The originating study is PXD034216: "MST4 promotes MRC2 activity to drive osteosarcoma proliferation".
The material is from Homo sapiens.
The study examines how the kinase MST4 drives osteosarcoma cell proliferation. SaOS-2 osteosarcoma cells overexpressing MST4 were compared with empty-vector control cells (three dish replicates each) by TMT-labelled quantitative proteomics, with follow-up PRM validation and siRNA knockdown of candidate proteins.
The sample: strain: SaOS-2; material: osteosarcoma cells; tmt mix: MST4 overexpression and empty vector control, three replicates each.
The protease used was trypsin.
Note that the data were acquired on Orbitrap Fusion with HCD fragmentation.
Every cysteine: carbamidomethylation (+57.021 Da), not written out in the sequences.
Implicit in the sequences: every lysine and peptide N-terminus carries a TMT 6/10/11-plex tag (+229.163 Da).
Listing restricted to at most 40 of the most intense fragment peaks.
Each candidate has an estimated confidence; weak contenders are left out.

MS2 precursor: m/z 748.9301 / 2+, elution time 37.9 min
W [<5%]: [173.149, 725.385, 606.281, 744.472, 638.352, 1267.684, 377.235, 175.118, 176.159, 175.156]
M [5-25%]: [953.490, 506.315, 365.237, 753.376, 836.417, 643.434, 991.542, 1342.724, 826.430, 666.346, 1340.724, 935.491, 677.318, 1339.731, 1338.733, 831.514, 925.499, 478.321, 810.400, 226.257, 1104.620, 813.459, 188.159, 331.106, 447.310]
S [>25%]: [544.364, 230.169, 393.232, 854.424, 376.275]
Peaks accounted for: 376.275 y1 +K, 447.310 y2 +A, 544.364 y3 +P, 643.434 y4 +V, 744.472 y5 +T, 831.514 y6 +S, 991.542 y7 +C, 1104.620 y8 +I, 393.232 b1 +Y, 506.315 b2 +I, 666.346 b3 +C, 753.376 b4 +S, 854.424 b5 +T, 953.490 b6 +V, 836.417 b5-H2O, 935.491 b6-H2O, 365.237 a1, 478.321 a2, 638.352 a3, 725.385 a4, 826.430 a5, 925.499 a6, 230.169 cleaved tag
Call: YICSTVPAK (firm, 99%)
Modified residues: only the fixed ones | Theoretical neutral mass: 1495.8474 Da | Share of listed intensity explained: 82% | Protein's organism: Homo sapiens | Precursor neutral mass: 1495.846 Da | Stretches of unproven order: none